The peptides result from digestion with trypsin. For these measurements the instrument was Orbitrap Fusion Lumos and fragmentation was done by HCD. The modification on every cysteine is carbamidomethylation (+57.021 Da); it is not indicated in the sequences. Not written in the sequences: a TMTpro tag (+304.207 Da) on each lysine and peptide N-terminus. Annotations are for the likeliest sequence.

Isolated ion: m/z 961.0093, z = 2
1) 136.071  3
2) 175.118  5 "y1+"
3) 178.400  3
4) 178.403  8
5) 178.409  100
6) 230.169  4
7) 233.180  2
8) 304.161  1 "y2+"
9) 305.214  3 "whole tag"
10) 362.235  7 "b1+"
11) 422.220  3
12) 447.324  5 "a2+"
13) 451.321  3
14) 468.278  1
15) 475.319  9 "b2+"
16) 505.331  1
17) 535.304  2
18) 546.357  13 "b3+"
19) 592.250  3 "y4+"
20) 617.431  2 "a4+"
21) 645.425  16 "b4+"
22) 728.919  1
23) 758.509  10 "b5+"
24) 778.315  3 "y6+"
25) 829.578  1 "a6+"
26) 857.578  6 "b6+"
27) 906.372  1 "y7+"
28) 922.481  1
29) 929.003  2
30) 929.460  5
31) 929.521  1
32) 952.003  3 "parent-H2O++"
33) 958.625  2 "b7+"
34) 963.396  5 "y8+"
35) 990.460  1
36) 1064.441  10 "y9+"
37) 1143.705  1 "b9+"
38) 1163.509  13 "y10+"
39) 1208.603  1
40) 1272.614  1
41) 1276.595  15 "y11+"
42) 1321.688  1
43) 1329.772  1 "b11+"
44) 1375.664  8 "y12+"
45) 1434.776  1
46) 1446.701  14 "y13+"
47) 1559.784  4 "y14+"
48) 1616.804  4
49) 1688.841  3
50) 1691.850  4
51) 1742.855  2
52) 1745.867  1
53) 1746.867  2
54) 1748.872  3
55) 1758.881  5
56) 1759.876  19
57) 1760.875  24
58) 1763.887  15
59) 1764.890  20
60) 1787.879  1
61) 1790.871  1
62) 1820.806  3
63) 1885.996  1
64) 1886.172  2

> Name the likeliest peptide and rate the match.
{"GIAVIVTGQGEQCER": "very strong, 99%"}

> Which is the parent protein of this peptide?
Spastin (SPAST, Q9UBP0), residues 159 to 173.

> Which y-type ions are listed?
y1, y2, y4, y6, y7, y8, y9, y10, y11, y12, y13 and y14.

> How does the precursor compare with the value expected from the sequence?
The error is -1.0 ppm relative to the theoretical m/z of 961.0103.

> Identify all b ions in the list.
b1, b2, b3, b4, b5, b6, b7, b9 and b11.